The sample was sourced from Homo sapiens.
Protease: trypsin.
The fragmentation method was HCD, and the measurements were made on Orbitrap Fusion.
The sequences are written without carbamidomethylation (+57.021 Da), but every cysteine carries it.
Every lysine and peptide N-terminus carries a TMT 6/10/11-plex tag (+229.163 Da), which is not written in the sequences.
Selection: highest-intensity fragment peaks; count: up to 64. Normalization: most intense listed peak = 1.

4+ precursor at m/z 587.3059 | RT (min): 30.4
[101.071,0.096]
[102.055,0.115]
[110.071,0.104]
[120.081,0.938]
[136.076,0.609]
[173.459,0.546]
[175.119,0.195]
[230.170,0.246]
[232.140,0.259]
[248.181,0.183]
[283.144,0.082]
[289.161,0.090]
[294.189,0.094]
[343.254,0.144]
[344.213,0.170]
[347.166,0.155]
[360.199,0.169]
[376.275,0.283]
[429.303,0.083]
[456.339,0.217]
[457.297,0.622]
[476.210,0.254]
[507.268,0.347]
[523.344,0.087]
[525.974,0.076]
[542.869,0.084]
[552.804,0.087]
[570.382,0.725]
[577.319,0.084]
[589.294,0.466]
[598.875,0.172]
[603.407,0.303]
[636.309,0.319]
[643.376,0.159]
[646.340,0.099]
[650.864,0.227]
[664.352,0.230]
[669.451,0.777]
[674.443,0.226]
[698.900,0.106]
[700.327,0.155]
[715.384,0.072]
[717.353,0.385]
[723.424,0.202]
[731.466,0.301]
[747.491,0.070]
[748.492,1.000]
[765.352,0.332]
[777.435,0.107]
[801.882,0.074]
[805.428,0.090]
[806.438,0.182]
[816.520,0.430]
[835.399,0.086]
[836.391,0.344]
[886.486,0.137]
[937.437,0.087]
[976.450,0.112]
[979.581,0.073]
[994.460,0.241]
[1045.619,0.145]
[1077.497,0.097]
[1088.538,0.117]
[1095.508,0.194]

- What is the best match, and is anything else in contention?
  {"NIIVFYGSQTGTAEEFANR": "99%"}

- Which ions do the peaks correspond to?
  y1 (175.119), y2 (289.161), y3 (360.199), y4 (507.268), y5 (636.309), y6 (765.352), y7 (836.391), y8 (937.437), y9 (994.460), y10 (1095.508), b1 (344.213), b2 (457.297), b3 (570.382), b4 (669.451), b5 (816.520), b6 (979.581), y9-H2O (976.450), y10-H2O (1077.497), a2 (429.303), immonium Q (101.071), immonium E (102.055), immonium F (120.081), immonium Y (136.076), cleaved tag (230.170)